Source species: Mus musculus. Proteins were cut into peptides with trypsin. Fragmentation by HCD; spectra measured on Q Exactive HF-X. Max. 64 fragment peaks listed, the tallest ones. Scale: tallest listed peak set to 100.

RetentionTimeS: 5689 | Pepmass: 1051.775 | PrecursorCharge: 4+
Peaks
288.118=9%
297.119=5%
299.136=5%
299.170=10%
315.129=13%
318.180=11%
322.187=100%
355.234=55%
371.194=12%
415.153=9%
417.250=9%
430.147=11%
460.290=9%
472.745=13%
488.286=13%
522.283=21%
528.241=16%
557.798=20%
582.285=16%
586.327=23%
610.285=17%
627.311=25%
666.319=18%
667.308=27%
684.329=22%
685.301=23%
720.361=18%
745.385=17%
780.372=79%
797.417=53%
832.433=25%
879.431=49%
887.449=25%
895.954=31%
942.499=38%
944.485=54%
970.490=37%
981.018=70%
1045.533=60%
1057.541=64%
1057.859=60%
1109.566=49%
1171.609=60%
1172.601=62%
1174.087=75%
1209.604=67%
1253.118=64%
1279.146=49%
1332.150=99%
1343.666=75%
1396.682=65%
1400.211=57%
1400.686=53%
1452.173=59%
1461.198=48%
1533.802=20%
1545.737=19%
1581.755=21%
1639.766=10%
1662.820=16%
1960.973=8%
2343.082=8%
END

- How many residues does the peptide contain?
  Residues: 40.

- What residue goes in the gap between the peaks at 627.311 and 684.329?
  A residue mass of 57.021, that of glycine (G), matches the observed gap of 57.018.

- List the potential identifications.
    LAGGNDVGIFVAGIQEGTSAEQEGLQEGDQILKVNTQDFR: very strong

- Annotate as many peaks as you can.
  322.187 is y2; 666.319 is y5; 780.372 is y6; 879.431 is y7; 1533.802 is y13; 1662.820 is y14; 895.954 is y15 2+; 981.018 is y17 2+; 1045.533 is y18 2+; 1109.566 is y19 2+; 1174.087 is y20 2+; 1209.604 is y21 2+; 1253.118 is y22 2+; 1332.150 is y24 2+; 1396.682 is y25 2+; 1545.737 is y28 2+; 299.170 is b4; 528.241 is b6; 627.311 is b7; 684.329 is b8; 797.417 is b9; 944.485 is b10; 1171.609 is b13; 887.449 is y15-NH3 2+; 1452.173 is y26-NH3 2+; 610.285 is b7-NH3; 667.308 is b8-NH3; 288.118 is internal-EGT; 297.119 is internal-QEG-H2O; 315.129 is internal-QEG; 318.180 is internal-GIF; 355.234 is internal-QIL; 371.194 is internal-IQE; 417.250 is internal-VGIF

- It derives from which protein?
  Tight junction protein 2 (Tjp2, Q9Z0U1), residues 505 to 544.

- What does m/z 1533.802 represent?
  Assignment for m/z 1533.802: y13, i.e. the last 13 residues (GDQILKVNTQDFR), charge 1+.

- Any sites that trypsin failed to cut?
  Total missed: 1 (after K33).